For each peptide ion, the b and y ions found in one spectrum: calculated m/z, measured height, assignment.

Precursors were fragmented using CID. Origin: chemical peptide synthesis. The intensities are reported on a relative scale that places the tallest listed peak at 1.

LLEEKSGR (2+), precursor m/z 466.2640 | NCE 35
```text
175.119|0.290 y1+
227.175|0.234 b2+
232.140|0.050 y2+
307.181|0.006 b5++
319.172|0.242 y3+
353.180|0.215 y6++
356.218|0.100 b3+
409.722|0.511 y7++
447.267|1.000 y4+
485.261|0.141 b4+
576.310|0.431 y5+
613.356|0.094 b5+
700.388|0.052 b6+
705.353|0.772 y6+
757.409|0.276 b7+
818.437|0.049 y7+
```

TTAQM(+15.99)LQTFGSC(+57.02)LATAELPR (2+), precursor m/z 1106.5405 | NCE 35
```text
385.256|0.323 y3+
402.198|0.023 b4+
514.298|0.381 y4+
549.234|0.071 b5+
559.287|0.010 y10++
585.336|0.461 y5+
661.332|0.034 y12++
662.318|0.120 b6+
686.383|0.653 y6+
757.420|0.411 y7+
790.376|0.158 b7+
832.427|0.037 y15++
870.504|0.250 y8+
891.424|0.086 b8+
905.945|0.090 y16++
1030.535|0.255 y9+
1038.492|0.224 b9+
1056.017|0.034 y19++
1095.514|0.047 b10+
1117.567|0.249 y10+
1174.589|1.000 y11+
1182.546|0.082 b11+
1321.657|0.373 y12+
1342.577|0.046 b12+
1422.705|0.394 y13+
1455.661|0.075 b13+
1526.698|0.080 b14+
1550.763|0.156 y14+
1627.745|0.096 b15+
1663.847|0.105 y15+
1698.783|0.055 b16+
1810.883|0.189 y16+
1827.825|0.052 b17+
1938.941|0.010 y17+
1940.909|0.065 b18+
```

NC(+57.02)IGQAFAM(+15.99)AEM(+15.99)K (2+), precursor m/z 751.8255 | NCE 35
```text
275.081|0.215 b2+
294.148|0.065 y2+
388.165|0.279 b3+
423.191|0.061 y3+
430.188|0.038 y7++
445.186|0.066 b4+
494.228|0.200 y4+
529.736|0.006 y9++
558.247|0.015 y10++
573.245|0.092 b5+
614.789|0.110 y11++
641.263|0.230 y5+
644.282|0.166 b6+
694.804|0.154 y12++
712.300|0.499 y6+
791.350|0.093 b7+
859.369|0.648 y7+
862.388|0.062 b8+
930.406|0.567 y8+
1009.423|0.114 b9+
1058.464|0.179 y9+
1080.460|0.106 b10+
1115.486|1.000 y10+
1209.503|0.089 b11+
1228.570|0.414 y11+
1356.538|0.072 b12+
1388.601|0.001 y12+
```